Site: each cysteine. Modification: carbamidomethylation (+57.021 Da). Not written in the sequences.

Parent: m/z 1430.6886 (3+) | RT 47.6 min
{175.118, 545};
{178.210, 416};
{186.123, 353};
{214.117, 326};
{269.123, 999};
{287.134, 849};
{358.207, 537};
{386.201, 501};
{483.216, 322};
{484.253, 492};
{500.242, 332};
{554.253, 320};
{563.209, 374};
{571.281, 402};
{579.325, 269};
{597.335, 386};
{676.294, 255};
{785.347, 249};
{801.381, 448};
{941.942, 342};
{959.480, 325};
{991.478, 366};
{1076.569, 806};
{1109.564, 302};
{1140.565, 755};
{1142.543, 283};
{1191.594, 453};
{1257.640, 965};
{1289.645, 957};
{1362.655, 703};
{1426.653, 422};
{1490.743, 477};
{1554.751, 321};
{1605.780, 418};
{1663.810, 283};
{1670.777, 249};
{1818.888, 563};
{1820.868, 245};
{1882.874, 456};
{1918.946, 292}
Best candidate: ATNVNATFFALDSM(+15.99)NVPTVWIVGGVDKGNDYNELM(+15.99)SLVR [strong, 90%]
Chemical formula: C189H293N49O61S2
Intensity explained: 82%
Protein's organism: Flavobacterium johnsoniae
Measured neutral mass: 4289.044 Da
Identified fragments: 175.118 = y1+, 186.123 = int. KG, 214.117 = int. NV, 269.123 = b3-H2O+, 287.134 = b3+, 358.207 = a4+, 386.201 = b4+, 483.216 = b5-NH3+, 484.253 = int. PTVW, 500.242 = b5+, 554.253 = b6-NH3+, 571.281 = b6+, 597.335 = int. PTVWI, 801.381 = b8-H2O+, 941.942 = y17++, 959.480 = y18-CH4SO++, 991.478 = y18++, 1076.569 = y9-CH4SO+, 1140.565 = y9+, 1191.594 = y10-CH4SO+, 1257.640 = y23-CH4SO++, 1289.645 = y23++, 1362.655 = y12-CH4SO+, 1426.653 = y12+, 1490.743 = y13-CH4SO+, 1554.751 = y13+, 1605.780 = y14-CH4SO+, 1818.888 = y17-CH4SO+, 1882.874 = y17+

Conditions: The sample was sourced from Flavobacterium johnsoniae UW101. Sample details: strain: UW101; material: soluble fraction; extract: SDS-PAGE gel bands, trypsin digest. enzyme=trypsin. Acquisition was done on Orbitrap Fusion Lumos.